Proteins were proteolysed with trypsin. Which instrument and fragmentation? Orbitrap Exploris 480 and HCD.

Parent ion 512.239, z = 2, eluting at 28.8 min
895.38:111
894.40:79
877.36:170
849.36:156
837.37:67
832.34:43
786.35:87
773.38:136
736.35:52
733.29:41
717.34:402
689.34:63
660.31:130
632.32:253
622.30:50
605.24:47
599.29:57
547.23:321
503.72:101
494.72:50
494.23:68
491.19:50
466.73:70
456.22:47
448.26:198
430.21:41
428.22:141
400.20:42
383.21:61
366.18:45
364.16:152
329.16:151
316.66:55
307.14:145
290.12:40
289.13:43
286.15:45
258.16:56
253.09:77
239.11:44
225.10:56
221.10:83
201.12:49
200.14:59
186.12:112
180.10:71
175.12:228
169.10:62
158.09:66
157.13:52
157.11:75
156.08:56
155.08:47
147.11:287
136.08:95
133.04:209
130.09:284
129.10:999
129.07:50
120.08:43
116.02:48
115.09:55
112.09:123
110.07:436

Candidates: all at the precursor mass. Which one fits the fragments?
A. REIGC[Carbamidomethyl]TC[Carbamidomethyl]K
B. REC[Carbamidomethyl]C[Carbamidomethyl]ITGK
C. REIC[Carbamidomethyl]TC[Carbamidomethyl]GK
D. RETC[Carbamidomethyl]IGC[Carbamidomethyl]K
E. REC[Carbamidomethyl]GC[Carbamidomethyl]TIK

D (RETC[Carbamidomethyl]IGC[Carbamidomethyl]K). b and y ions matched to peaks: 5 for A, 3 for B, 5 for C, 8 for D and 3 for E.

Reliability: confident, 99%
Matched peaks: {"R-NH3 immonium": 112.09, "y1-H2O": 129.10, "y1-NH3": 130.09, "C(cam) immonium": 133.04, "y1": 147.11, "a2": 258.16, "b2": 286.15, "y2-H2O": 289.13, "y2-NH3": 290.12, "y2": 307.14, "y3": 364.16, "precursor-NH3++": 503.72, "b4": 547.23, "a5": 632.32, "b5": 660.31, "a6": 689.34, "b6": 717.34, "y7-H2O": 849.36, "b7": 877.36}